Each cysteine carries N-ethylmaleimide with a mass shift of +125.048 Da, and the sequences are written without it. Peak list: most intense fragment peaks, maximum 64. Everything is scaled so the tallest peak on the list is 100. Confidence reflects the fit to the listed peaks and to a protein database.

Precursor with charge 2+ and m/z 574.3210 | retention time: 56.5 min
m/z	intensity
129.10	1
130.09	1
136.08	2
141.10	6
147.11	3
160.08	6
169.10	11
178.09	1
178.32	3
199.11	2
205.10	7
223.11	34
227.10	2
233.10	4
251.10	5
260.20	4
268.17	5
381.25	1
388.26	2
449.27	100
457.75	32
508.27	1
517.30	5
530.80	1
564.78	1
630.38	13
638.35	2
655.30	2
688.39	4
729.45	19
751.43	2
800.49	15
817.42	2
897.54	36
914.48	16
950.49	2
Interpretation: SYPAVIEQLK 0.99
Calculated monoisotopic mass: 1146.6285 Da
Share of listed intensity explained: 77%
Bond coverage: 9 of 9
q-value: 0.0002
Neutral mass: 1146.627 Da
Stretches of unproven order: none
Fragment ions:
m/z 147.11: y1
m/z 260.20: y2
m/z 388.26: y3
m/z 517.30: y4
m/z 630.38: y5
m/z 729.45: y6
m/z 800.49: y7
m/z 897.54: y8
m/z 449.27: y8(2+)
m/z 530.80: y9(2+)
m/z 251.10: b2
m/z 129.10: y1-H2O
m/z 130.09: y1-NH3
m/z 233.10: b2-H2O
m/z 223.11: a2
m/z 141.10: internal PA-CO
m/z 169.10: internal PA
m/z 268.17: internal PAV
m/z 381.25: internal PAVI
m/z 638.35: internal PAVIEQ
m/z 136.08: immonium Y

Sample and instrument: Species in the dataset: Yarrowia lipolytica and Rhodotorula toruloides. Sample details: strain: IFO0880; material: cells; method: label-free data-dependent acquisition, Orbitrap Fusion Lumos. The digestion used trypsin. Fragmentation method: HCD.